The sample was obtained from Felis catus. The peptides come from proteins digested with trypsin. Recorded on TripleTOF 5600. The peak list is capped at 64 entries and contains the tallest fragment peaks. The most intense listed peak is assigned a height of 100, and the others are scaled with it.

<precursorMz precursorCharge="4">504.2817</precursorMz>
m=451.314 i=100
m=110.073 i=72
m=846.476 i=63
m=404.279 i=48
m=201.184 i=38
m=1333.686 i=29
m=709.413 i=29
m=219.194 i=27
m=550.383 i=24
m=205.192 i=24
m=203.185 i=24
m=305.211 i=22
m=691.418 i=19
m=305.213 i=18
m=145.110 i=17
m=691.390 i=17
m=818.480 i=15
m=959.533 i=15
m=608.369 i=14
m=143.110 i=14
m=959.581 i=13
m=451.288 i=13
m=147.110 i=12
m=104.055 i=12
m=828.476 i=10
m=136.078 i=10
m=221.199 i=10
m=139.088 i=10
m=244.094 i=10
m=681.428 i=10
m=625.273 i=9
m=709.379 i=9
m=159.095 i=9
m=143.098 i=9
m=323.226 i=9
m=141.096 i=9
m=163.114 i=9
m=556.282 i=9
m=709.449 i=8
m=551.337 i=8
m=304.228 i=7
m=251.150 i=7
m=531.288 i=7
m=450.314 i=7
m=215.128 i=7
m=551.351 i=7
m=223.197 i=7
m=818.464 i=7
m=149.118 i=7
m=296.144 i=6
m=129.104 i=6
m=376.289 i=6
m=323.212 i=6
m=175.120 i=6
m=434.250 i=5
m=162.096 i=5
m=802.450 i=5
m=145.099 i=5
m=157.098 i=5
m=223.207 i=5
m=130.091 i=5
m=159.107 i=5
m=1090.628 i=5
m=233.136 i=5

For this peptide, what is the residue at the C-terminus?
The residue is lysine (K).

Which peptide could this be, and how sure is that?
(+304.21)-VFGTHLMQDMVK(+304.21)
Match confidence: 99%
Lower-ranked matches: -

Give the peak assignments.
* 451.314 = y(1)+
* 550.383 = y(2)+
* 681.428 = y(3)+
* 404.279 = b(1)+
* 551.351 = b(2)+
* 608.369 = b(3)+
* 709.413 = b(4)+
* 846.476 = b(5)+
* 1333.686 = b(9)+
* 691.418 = b(4)-H2O+
* 828.476 = b(5)-H2O+
* 376.289 = a(1)+
* 818.480 = a(5)+
* 244.094 = int. QD
* 251.150 = int. HL
* 104.055 = M immonium
* 110.073 = H immonium
* 305.211 = tag ion

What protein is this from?
N-alpha-acetyltransferase 35, NatC auxiliary subunit (NAA35, A0ABI7WM28), residues 382 to 393.